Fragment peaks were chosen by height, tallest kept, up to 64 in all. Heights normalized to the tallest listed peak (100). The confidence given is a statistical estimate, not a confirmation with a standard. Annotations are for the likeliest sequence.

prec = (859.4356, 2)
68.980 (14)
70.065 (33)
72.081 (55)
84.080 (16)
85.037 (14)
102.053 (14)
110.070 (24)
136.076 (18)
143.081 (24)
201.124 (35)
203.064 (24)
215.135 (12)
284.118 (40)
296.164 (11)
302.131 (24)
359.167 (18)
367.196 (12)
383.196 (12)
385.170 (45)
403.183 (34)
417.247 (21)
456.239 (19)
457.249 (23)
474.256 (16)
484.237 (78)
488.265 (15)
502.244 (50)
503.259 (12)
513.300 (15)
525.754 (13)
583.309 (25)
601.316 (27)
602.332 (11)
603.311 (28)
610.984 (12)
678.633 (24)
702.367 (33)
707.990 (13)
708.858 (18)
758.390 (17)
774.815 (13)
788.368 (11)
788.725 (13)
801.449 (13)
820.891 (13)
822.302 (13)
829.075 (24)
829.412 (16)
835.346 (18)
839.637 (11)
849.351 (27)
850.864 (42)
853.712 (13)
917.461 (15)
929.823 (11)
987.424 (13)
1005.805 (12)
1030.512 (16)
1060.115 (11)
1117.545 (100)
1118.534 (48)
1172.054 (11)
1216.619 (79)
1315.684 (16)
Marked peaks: 1117.545 [y(10)], 1216.619 [y(11)], 484.237 [b(5)-H2O], 72.081 [immonium V], 502.244 [b(5)], 385.170 [b(4)-H2O], 201.124 [int VT], 403.183 [b(4)], 702.367 [y(6)], 603.311 [y(5)], 601.316 [b(6)], 583.309 [b(6)-H2O], 302.131 [b(3)], 203.064 [b(2)], 417.247 [y(3)], 708.858 [y(13) 2+], 758.390 [y(14) 2+], 1030.512 [y(9)], 1315.684 [y(12)], 474.256 [a(5)], 102.053 [immonium E], 801.449 [y(7)]
Peptide: DSVTVVSNDVVDALER
P(correct): 99%
Lower-ranked matches: nothing close
Modifications: none
Theoretical neutral mass: 1716.8530 Da
Precursor mass error: +2.1 ppm
Intensity explained: 51%
From protein: Stress response protein (usp, I3RBA8)
Location: 44-59
Precursor neutral mass: 1716.857 Da
Order taken from the database: D1-S2, N8-D9, D12-A13, L14-R16

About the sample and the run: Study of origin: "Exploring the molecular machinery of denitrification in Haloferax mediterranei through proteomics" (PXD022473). Sample organism: Haloferax mediterranei ATCC 33500. Sample details: strain: R-4 (ATCC 33500); material: membrane fraction (detergent micelles); genotype: wild type; treatment: anaerobic with 50 mM nitrate (denitrifying); time: 6 days anaerobic incubation; medium: 20% salt water with 0.5% yeast extract; extract: Triton X-100 solubilised membrane proteins; method: reversed-phase peptide LC, positive ESI QTOF, Auto MS/MS. Proteolysis was carried out with trypsin. Fragmentation = CID.